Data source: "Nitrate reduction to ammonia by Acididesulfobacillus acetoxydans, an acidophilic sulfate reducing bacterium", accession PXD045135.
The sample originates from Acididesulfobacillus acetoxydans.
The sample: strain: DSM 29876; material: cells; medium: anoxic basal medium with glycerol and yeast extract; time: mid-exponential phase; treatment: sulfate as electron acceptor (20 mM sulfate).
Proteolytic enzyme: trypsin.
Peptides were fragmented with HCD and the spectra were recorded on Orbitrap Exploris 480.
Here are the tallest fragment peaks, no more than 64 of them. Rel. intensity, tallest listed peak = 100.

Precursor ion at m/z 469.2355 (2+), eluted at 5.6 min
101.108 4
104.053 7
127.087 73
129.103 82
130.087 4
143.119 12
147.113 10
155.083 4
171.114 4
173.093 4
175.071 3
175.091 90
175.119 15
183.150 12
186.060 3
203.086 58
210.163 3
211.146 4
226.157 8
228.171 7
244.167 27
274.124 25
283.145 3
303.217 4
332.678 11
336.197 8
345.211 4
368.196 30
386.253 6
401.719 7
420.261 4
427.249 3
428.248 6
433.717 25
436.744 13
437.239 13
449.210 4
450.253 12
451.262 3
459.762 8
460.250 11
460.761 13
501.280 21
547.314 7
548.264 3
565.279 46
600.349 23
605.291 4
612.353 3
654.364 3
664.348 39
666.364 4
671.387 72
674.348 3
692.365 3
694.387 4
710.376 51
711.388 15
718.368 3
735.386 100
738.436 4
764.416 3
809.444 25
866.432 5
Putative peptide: AMAVDM[Oxidation]KR - 99%
Modifications: oxidation on M6
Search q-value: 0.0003
Organism: Acididesulfobacillus acetoxydans
Residues whose order the peaks leave open: none
Fragment matches: 735.386 y6 | 175.091 a2 | 671.387 y6-CH4SO | 203.086 b2 | 565.279 y4 | 664.348 y5 | 368.196 y6++ | 274.124 b3 | 433.717 y7++ | 600.349 y5-CH4SO | 501.280 y4-CH4SO | 175.119 y1 | 437.239 p-CH4SO++ | 450.253 y3 | 143.119 int(AV-CO) | 332.678 y5++ | 336.197 y6-CH4SO++ | 401.719 y7-CH4SO++ | 104.053 immonium M | 386.253 y3-CH4SO | 866.432 y7 | 171.114 int(AV) | 101.108 immonium K | 303.217 y2 | 283.145 y4++